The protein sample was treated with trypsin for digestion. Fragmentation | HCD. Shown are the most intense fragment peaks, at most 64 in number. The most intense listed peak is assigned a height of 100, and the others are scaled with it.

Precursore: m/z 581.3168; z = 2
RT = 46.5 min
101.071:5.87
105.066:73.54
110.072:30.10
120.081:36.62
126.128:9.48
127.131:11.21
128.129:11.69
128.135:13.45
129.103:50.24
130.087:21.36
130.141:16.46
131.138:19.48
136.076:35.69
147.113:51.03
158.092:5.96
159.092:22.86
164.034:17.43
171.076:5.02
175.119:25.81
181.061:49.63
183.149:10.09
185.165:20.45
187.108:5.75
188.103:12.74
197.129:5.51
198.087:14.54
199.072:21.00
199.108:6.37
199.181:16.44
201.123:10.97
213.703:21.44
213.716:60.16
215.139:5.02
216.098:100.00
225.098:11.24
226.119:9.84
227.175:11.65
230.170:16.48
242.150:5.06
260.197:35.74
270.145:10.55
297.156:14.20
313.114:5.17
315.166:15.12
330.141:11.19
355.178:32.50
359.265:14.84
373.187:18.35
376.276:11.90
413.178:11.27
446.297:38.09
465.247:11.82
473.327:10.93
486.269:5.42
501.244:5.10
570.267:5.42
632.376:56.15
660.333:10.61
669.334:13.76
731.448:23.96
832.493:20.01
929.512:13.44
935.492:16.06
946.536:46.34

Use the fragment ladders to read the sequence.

Neutral precursor mass: 1160.619 Da, from m/z 581.3168 at charge 2+.

y ions in order from the C-terminus, measured from water plus a proton (19.018):
y1 147.113: +128.095 = K
y2 260.197: +113.084 = L/I
y3 359.265: +99.068 = V
y4 446.297: +87.032 = S
y5 632.376: +186.079 = W
y6 731.448: +99.072 = V
y7 832.493: +101.045 = T
y8 946.536: +114.043 = N
Between the last y ion and the whole peptide (MH+): 215.09 = a gap consistent with N + T, or Q + S

The b series goes from the N-terminus, and its starting value is a proton (1.007):
b2 216.098: +215.091 = a gap consistent with N + T, or Q + S
b3 330.141: +114.043 = N

Reading, N- to C-terminus: [gap 215.091]NTVWSVLK (unresolved stretches are given as masses). I and L are not distinguished.

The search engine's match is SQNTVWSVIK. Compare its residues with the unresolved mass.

SQ weighs 215.091, for the gap of 215.091.
Total: 1160.619 Da calculated, 1160.619 Da from the precursor.

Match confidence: 99%
Ions assigned: 216.098 is b2; 632.376 is y5; 147.113 is y1; 129.103 is y1-H2O; 946.536 is y8; 446.297 is y4; 260.197 is y2; 355.178 is int(VWS-H2O); 731.448 is y6; 159.092 is immonium W; 130.087 is y1-NH3; 199.072 is b2-NH3; 832.493 is y7; 373.187 is int(VWS); 315.166 is int(NTV); 359.265 is y3; 198.087 is b2-H2O; 297.156 is int(NTV-H2O); 929.512 is y8-NH3; 188.103 is a2; 413.178 is b4-H2O; 330.141 is b3; 101.071 is immonium Q; 486.269 is int(WSVI); 313.114 is b3-NH3; 501.244 is int(NTVW)